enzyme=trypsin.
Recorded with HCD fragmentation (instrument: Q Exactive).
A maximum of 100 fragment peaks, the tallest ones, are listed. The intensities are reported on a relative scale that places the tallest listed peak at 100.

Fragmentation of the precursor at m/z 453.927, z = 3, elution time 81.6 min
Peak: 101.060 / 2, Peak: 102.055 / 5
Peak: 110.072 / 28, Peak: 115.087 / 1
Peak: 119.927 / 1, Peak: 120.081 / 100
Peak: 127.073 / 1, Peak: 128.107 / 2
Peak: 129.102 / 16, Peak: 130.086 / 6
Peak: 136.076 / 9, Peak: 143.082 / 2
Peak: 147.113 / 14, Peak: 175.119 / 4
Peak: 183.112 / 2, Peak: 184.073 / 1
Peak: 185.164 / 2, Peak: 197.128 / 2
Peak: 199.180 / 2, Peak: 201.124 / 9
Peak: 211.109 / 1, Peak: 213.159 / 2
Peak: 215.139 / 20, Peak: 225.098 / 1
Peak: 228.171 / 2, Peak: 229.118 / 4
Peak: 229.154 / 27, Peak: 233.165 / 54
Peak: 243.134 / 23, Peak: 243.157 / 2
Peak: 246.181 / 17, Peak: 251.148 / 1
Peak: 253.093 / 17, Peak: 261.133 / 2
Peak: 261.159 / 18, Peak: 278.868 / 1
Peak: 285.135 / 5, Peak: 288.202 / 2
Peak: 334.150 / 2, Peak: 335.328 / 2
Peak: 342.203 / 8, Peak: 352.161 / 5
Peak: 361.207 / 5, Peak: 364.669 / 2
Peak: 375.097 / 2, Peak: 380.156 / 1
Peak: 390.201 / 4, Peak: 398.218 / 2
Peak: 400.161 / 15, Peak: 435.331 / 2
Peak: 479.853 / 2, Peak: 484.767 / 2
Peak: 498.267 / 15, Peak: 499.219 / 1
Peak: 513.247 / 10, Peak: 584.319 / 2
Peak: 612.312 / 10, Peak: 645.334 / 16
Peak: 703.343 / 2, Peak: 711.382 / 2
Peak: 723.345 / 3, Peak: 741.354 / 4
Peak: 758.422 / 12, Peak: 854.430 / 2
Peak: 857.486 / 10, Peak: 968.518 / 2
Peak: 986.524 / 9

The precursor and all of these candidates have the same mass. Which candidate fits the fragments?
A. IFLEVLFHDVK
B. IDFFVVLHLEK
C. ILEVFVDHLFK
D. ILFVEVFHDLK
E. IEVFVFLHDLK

The peptide is IFLEVLFHDVK (A). Per candidate, the matched b and y ions number 9 for A, 2 for B, 2 for C, 3 for D and 3 for E.

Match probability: 99%
Ions assigned: F immonium = 120.08, a2 = 233.17, H immonium = 110.07, y2-NH3 = 229.15, internal LE = 243.13, internal LE-CO = 215.14, b2 = 261.16, internal HD = 253.09, y2 = 246.18, y5 = 645.33, y1-H2O = 129.10, y4 = 498.27, internal FHD = 400.16, y1 = 147.11, y6 = 758.42, internal LFHD = 513.25, y7 = 857.49, y8 = 986.52, internal EV-CO = 201.12, internal LEV = 342.20, y1-NH3 = 130.09, y3 = 361.21, internal FH = 285.14, internal HDV = 352.16, E immonium = 102.06, internal EV = 229.12, internal FLE = 390.20, y8-H2O = 968.52, internal VL-CO = 185.16, internal LFH = 398.22, y8-H2O++ = 484.77, internal VL = 213.16, y2-H2O = 228.17, internal HD-CO = 225.10, internal EV-H2O = 211.11